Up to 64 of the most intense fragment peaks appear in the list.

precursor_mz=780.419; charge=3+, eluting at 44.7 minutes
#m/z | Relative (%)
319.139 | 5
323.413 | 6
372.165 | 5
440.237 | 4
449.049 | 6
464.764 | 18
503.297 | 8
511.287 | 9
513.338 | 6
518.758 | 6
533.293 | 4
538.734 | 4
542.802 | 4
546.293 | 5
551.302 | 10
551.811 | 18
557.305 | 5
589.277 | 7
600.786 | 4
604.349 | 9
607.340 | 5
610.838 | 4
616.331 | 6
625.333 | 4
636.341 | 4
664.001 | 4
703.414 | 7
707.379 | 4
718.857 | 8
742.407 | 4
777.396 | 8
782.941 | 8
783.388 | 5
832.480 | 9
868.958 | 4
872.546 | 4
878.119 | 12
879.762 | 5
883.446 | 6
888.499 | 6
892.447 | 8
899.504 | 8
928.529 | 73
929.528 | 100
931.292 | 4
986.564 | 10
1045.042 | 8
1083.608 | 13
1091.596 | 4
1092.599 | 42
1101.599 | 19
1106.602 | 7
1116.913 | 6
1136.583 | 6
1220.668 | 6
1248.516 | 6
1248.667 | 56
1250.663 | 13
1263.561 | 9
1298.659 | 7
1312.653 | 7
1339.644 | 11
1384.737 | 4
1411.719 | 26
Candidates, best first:
1. KATLVC(+57.02)LISDFYPGAVTVAWK [strong]
Mods: carbamidomethylation on C6 | Matched intensity: 40% | Backbone bonds with an ion: 9 of 20 | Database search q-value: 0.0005 | Order not fixed by the main ion series: K1-V5, C6-L7, I8-S9, P13-A15, V18-K21
Annotated peaks: 464.764 -> y9²⁺, 503.297 -> y4, 513.338 -> b5, 546.293 -> y10²⁺, 551.302 -> b10²⁺, 604.349 -> y5, 610.838 -> y11-H2O²⁺, 616.331 -> b11-NH3²⁺, 703.414 -> y6, 777.396 -> y14²⁺, 928.529 -> y9, 986.564 -> b9, 1083.608 -> b10-H2O, 1091.596 -> y10, 1101.599 -> b10, 1220.668 -> y11-H2O, 1248.667 -> b11, 1411.719 -> b12

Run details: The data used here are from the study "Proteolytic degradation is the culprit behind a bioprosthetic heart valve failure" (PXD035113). Species sampled: Homo sapiens. Enzyme: trypsin. The mass spectrometer was maXis.